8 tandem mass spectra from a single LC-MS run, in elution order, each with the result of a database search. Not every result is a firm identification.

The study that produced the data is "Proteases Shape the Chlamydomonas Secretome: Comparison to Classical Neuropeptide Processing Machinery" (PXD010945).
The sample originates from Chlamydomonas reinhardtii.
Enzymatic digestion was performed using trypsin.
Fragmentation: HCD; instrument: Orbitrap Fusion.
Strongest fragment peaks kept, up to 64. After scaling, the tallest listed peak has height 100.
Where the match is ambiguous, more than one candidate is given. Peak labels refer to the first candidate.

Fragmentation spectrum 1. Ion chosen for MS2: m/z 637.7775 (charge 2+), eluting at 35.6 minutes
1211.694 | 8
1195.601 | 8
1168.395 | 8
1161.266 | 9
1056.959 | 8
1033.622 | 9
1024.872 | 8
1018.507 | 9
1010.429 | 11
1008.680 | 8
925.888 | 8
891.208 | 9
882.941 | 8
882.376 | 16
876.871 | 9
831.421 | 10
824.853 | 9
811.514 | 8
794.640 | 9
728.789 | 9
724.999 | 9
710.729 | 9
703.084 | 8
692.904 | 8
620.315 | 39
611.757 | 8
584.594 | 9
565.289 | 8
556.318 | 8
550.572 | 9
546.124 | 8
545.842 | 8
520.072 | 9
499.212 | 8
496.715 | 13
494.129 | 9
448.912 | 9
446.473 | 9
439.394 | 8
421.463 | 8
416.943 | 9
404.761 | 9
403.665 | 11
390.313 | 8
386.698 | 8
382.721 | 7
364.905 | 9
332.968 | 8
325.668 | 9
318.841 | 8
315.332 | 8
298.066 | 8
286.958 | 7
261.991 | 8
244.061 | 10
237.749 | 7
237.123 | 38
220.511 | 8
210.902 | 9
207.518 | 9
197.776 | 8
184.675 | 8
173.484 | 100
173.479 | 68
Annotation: 237.12 -> a2, 496.72 -> y8-H2O(2+), 620.32 -> y5, 882.38 -> y7, 1010.43 -> y8
Potential peptides:
* TYQM(ox)DPANYR (90%)
Elemental formula: C54H79N15O19S
Intensity explained: 15%
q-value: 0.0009
Stretches of unproven order: T1-Y2, M4-D5, P6-R10

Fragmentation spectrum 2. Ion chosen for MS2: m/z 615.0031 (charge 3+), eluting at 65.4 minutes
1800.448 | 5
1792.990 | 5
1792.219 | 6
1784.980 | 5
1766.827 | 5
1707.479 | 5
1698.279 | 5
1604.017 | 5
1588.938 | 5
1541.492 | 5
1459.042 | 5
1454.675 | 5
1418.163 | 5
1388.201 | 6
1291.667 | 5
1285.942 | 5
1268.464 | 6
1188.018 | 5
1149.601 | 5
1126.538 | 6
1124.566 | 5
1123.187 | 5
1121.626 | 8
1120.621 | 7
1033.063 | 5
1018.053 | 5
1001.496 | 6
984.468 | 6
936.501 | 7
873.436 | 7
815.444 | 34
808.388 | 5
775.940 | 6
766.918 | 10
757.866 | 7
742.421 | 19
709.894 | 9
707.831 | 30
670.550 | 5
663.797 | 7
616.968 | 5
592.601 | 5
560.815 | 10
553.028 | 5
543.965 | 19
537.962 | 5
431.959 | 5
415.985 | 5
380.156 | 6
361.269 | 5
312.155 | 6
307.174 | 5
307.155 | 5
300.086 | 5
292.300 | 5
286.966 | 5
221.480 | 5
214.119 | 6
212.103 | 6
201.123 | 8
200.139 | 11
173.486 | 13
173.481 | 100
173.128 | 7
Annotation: 214.12 -> b2, 543.97 -> y18(3+), 560.82 -> y12(2+), 709.89 -> y16(2+), 742.42 -> y8, 766.92 -> y17(2+), 815.44 -> y18(2+), 936.50 -> y10, 1120.62 -> y12, 1121.63 -> y12 iso1
Potential peptides:
* VNPNGGAIALGHPLGATGAR (90%)
Elemental formula: C79H131N27O24
Intensity explained: 23%
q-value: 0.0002
Protein match: acetyl-CoA C-acyltransferase (CHLRE_17g723650v5, A8J6J6)
Position in protein: 379-398
Stretches of unproven order: V1-N2, G5-I8, A9-L10, G11-H12, P13-R20

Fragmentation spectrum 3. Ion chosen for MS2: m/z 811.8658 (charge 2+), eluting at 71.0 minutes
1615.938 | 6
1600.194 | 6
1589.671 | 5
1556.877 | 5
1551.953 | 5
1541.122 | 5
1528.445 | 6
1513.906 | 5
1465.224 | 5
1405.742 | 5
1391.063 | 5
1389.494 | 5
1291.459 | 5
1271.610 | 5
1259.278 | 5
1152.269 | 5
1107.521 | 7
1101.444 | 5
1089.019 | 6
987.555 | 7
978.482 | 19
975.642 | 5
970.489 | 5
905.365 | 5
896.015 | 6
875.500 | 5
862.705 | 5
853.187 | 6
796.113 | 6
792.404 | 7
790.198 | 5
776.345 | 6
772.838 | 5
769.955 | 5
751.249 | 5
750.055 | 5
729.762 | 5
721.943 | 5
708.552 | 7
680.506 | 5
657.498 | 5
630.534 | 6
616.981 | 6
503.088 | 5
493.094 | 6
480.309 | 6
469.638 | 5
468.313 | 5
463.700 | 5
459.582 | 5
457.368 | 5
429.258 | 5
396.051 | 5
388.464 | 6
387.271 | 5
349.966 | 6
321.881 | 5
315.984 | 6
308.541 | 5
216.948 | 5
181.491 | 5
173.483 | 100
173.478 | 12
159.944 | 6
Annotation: 387.27 -> y3, 776.35 -> y15(2+), 792.40 -> y7, 978.48 -> y8, 1107.52 -> y9
Potential peptides:
* AGGEGGSEWSC(cam)ASVLR (90%)
Elemental formula: C66H103N21O25S
Intensity explained: 9%
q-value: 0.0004
Protein match: Pre-mRNA-processing factor 19 (CHLRE_02g073650v5, A8I9S6)
Position in protein: 283-298
Stretches of unproven order: G2-S7, S10-S13, V14-R16

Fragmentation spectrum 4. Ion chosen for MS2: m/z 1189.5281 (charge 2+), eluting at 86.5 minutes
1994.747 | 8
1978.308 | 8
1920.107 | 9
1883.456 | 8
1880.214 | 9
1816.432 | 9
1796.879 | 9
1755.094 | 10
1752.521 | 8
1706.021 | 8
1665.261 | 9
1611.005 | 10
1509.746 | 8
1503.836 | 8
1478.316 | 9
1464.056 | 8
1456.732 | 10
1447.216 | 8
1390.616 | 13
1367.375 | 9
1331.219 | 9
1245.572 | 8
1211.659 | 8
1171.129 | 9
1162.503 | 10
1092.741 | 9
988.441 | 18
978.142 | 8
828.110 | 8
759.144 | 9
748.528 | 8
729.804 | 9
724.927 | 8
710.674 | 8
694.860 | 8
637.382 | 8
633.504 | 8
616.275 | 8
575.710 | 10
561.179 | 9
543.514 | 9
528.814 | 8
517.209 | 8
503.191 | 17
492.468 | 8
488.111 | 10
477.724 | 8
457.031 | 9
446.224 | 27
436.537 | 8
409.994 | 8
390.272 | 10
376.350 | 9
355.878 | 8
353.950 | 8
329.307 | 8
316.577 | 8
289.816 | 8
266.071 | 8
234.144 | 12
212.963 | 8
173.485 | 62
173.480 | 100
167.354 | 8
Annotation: 234.14 -> y2, 446.22 -> y4, 517.21 -> b4, 616.28 -> b5, 988.44 -> b9, 1162.50 -> y10, 1390.62 -> y12
Potential peptides:
* IC(cam)DQVSDAVLDAC(cam)LEQDPDSK (90%)
Elemental formula: C96H156N26O40S2
Intensity explained: 13%
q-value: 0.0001
Protein match: S-adenosylmethionine synthase (METM, A8HYU5)
Position in protein: 22-42
Stretches of unproven order: I1-Q4, S6-V9, L10-D11, A12-D17, P18-D19, S20-K21

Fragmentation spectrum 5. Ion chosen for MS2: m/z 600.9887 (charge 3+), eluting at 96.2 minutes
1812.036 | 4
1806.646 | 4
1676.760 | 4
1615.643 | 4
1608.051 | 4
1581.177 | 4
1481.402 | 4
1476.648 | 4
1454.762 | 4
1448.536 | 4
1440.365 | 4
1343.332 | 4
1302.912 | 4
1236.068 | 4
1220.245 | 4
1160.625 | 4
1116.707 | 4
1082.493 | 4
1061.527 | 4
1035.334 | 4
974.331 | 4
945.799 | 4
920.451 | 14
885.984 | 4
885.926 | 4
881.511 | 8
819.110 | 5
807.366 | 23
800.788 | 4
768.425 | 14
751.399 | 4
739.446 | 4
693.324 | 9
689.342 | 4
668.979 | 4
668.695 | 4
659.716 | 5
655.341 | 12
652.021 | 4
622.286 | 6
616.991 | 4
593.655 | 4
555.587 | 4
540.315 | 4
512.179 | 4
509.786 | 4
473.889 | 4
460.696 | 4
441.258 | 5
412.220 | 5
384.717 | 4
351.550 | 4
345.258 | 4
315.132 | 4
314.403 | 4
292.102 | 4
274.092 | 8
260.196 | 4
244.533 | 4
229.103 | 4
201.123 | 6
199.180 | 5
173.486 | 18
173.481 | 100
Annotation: 201.12 -> a2, 260.20 -> y2, 384.72 -> b7(2+), 412.22 -> internal PSNL, 441.26 -> b8(2+), 622.29 -> y5, 655.34 -> b6, 693.32 -> y6, 751.40 -> b7-NH3, 768.43 -> b7, 807.37 -> y7, 881.51 -> b8, 920.45 -> y8
Potential peptides:
* DLKPSNLLLNASC(cam)DLK (90%)
Elemental formula: C77H133N21O26S
Intensity explained: 27%
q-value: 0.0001
Stretches of unproven order: D1-N6, S12-D14, L15-K16

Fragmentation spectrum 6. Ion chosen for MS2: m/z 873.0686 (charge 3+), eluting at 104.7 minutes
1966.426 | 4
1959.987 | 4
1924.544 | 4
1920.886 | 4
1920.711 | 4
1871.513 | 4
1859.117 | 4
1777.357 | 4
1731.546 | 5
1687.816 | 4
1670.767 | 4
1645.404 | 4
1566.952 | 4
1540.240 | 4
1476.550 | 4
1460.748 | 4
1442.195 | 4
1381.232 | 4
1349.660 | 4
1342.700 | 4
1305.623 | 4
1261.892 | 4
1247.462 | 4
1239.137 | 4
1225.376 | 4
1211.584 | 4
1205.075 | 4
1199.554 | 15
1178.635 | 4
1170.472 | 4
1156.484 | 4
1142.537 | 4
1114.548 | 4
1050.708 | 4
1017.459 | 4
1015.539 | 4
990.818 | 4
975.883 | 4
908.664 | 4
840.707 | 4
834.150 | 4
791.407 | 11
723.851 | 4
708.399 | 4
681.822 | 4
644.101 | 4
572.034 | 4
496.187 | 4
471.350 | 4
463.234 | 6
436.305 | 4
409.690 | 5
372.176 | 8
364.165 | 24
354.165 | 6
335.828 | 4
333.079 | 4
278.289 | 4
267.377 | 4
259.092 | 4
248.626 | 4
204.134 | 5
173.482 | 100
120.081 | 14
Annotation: 120.08 -> imm(F), 204.13 -> y2, 259.09 -> b2, 354.17 -> b3-H2O, 364.17 -> y3, 372.18 -> b3, 463.23 -> y4, 791.41 -> y7, 1142.54 -> y10, 1199.55 -> y11, 1670.77 -> y16-H2O
Potential peptides:
* EELVDTNGAGDAFVGGFM(ox)SQLVC(cam)GK (90%)
Elemental formula: C111H173N29O40S2
Intensity explained: 25%
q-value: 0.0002
Protein match: Adenosine kinase (CHLRE_03g204601v5, A0A2K3DZ72)
Position in protein: 205-229
Stretches of unproven order: V4-V14, G16-M18, S19-L21, G24-K25

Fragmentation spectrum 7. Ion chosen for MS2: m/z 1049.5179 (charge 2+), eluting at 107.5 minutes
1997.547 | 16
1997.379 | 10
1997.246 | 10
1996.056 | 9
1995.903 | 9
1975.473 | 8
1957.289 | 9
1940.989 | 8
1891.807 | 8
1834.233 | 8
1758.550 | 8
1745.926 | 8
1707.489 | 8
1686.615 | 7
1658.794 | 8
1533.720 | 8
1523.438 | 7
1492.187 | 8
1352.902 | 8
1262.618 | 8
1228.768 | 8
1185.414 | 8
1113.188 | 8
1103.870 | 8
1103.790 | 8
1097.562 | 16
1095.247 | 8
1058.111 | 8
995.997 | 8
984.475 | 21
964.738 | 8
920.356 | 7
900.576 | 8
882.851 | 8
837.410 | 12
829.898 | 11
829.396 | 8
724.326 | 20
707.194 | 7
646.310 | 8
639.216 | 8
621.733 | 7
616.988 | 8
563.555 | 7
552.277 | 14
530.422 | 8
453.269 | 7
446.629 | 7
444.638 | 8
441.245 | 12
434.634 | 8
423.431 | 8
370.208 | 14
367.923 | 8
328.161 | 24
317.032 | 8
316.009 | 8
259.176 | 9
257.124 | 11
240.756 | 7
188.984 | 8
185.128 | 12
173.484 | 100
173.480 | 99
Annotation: 185.13 -> b2, 370.21 -> b4, 441.25 -> b5, 552.28 -> y4, 724.33 -> y6, 829.40 -> y14(2+), 829.90 -> y14(2+) iso1, 837.41 -> y7, 984.48 -> y8, 1097.56 -> y9
Potential peptides:
* IAGQAPDANYLFLGDYVDR (90%)
Elemental formula: C95H140N24O30
Intensity explained: 18%
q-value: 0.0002
Protein match: Serine/threonine-protein phosphatase (CHLRE_09g391023v5, A0A2K3DE67)
Position in protein: 75-93
Stretches of unproven order: I1-A2, G3-Q4, P6-Y10, G14-D15, Y16-R19

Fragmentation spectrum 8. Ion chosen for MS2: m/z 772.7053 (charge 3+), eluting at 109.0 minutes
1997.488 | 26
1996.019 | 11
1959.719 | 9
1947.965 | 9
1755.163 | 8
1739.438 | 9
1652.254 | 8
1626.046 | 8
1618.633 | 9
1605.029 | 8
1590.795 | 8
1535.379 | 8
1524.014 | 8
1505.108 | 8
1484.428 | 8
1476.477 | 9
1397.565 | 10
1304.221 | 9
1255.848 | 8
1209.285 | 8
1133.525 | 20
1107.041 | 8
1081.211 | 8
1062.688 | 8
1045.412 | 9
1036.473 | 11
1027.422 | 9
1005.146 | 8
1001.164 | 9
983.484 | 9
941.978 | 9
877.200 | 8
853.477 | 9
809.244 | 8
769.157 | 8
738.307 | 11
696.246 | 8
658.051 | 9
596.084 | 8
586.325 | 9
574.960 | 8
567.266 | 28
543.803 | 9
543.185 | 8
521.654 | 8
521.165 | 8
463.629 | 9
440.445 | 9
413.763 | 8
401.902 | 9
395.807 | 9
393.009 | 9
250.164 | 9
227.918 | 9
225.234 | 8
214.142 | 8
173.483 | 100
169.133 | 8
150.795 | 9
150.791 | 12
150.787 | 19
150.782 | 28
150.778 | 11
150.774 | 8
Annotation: 567.27 -> y10(2+), 738.31 -> y6, 1036.47 -> y9, 1133.53 -> y10
Potential peptides:
* QIGMFSFTGLTPAQVDNM(ox)TNK (60%)